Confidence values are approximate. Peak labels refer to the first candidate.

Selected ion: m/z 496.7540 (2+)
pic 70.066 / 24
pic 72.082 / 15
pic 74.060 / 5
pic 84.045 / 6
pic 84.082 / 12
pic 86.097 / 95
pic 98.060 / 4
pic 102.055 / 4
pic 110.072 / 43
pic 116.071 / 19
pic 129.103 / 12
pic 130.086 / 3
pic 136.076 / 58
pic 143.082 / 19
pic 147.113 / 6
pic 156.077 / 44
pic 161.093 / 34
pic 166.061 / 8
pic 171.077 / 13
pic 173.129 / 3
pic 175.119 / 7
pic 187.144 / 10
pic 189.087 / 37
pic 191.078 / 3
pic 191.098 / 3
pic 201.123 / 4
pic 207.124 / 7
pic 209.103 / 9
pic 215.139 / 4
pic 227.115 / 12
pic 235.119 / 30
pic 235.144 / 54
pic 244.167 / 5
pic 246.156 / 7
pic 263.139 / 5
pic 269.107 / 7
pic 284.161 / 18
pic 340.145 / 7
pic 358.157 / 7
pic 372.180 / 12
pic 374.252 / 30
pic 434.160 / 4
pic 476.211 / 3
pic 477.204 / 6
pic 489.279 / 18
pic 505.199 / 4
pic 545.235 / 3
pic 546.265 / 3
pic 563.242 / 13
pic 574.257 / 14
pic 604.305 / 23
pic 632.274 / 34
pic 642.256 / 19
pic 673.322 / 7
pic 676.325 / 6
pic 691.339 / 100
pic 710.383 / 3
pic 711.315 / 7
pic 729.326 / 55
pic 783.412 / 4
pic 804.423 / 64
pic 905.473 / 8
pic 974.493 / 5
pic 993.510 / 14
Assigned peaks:
74.060,imm T
84.082,imm K-NH3
86.097,imm L/I
129.103,y1-H2O
130.086,y1-NH3
147.113,y1
161.093,a2
171.077,b2-H2O
173.129,internal LS-CO
187.144,internal TL-CO
189.087,b2
201.123,internal LS
215.139,internal TL
284.161,b3-H2O
374.252,y3
489.279,y4
604.305,y5
673.322,y6-H2O
691.339,y6
804.423,y7
905.473,y8
Top candidate: STLSDDARK (almost certain)
Mods: none | Theoretical neutral mass: 991.4934 Da | Mass error: +0.0 ppm | Matched intensity: 45% | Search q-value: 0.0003 | Protein's organism: Streptomyces rimosus | Observed mass: 991.493 Da

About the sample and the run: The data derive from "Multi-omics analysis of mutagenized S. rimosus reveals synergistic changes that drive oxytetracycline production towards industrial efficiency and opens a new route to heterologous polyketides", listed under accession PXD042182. The sample comes from Streptomyces rimosus subsp. rimosus. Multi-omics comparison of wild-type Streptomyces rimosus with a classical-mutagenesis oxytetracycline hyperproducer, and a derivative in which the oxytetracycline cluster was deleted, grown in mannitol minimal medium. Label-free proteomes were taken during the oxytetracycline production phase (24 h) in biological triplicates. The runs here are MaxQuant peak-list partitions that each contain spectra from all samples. Sample conditions: material: cells. Protease for the digest: trypsin. The instrument in this experiment was Q Exactive HF. Note that fragments of known charge are reported as if singly charged.